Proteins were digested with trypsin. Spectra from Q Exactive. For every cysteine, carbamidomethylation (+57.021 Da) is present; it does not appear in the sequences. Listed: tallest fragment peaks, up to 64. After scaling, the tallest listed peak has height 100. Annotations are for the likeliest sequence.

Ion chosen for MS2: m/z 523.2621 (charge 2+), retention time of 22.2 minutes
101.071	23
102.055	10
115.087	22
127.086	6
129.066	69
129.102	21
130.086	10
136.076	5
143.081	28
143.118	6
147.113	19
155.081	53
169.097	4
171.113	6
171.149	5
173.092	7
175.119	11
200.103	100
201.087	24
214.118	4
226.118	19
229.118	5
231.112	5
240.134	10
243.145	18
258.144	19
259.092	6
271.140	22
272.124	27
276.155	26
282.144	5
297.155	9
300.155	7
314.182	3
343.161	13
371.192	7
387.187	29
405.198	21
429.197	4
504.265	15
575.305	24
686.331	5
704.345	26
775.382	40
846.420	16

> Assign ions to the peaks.
ion	m/z
y1	147.113
y2	276.155
y3	405.198
y4	504.265
y5	575.305
y6	704.345
y7	775.382
y8	846.420
b2	129.066
b3	200.103
b4	271.140
y1-H2O	129.102
y1-NH3	130.086
y2-H2O	258.144
y3-H2O	387.187
y6-H2O	686.331
a2	101.071
a4	243.145
internal-AA-CO	115.087
internal-AA	143.081
internal-AV-CO	143.118
internal-AV	171.113
internal-AE-CO	173.092
internal-AE	201.087
internal-AAA	214.118
internal-VE	229.118
internal-EE	259.092
internal-AAE	272.124
internal-EAV-H2O	282.144
internal-EAV	300.155
internal-AAAE	343.161
internal-AEAV	371.192
internal-EAVE	429.197
immonium E	102.055

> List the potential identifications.
AGAAAEAVEEK - 0.99